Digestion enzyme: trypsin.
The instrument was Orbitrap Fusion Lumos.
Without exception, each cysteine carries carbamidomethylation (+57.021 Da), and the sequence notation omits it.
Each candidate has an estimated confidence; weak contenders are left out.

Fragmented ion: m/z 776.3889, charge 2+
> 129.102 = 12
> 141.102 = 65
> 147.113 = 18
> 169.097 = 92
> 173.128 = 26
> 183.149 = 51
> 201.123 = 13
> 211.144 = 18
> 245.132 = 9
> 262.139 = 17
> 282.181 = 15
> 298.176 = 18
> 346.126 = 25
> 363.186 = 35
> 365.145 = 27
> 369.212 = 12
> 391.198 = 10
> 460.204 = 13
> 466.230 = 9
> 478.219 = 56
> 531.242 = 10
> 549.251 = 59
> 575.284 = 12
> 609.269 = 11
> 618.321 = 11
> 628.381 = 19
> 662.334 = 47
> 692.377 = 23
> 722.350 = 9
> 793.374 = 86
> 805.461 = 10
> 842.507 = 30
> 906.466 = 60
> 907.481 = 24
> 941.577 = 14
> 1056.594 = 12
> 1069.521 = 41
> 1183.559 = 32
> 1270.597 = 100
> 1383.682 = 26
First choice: APISNYIMLADTDK
P(correct): 99%
Also possible: none in contention
Modifications: none
Molecular formula: C68H110N16O23S
Precursor mass error: -1.2 ppm
Matched intensity: 79%
Bonds covered: 11 of 13
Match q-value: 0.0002
Precursor neutral mass: 1550.763 Da
Order not fixed by the main ion series: A1-P2, A10-D11
Fragment annotation: 129.102 is y1-H2O, 141.102 is a2, 147.113 is y1, 169.097 is b2, 173.128 is internal IS-CO, 183.149 is internal PI-CO, 201.123 is internal IS, 211.144 is internal PI, 245.132 is internal IM, 262.139 is y2, 282.181 is b3, 298.176 is internal PIS, 363.186 is y3, 365.145 is internal SNY, 369.212 is b4, 391.198 is internal NYI, 460.204 is y4-H2O, 466.230 is b5-NH3, 531.242 is y5-H2O, 549.251 is y5, 575.284 is internal PISNY, 662.334 is y6, 793.374 is y7, 906.466 is y8, 1069.521 is y9, 1183.559 is y10, 1270.597 is y11, 1383.682 is y12